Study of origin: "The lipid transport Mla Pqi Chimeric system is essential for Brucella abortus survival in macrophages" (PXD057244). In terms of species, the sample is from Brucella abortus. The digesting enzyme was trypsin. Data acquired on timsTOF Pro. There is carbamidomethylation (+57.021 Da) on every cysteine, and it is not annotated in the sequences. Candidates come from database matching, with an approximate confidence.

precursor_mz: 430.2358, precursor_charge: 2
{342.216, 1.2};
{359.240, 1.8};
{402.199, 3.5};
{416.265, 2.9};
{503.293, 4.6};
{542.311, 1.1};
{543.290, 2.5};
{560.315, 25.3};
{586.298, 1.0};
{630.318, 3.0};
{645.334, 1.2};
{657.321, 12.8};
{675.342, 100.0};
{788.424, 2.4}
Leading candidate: AIN(+0.98)GSGIAR (high)
Elemental formula: C35H62N12O13; Matched intensity: 86%; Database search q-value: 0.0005; Stretches of unproven order: I7-R9
Explained peaks: 359.240 y3; 416.265 y4; 503.293 y5; 560.315 y6; 675.342 y7; 788.424 y8; 342.216 y3-NH3; 543.290 y6-NH3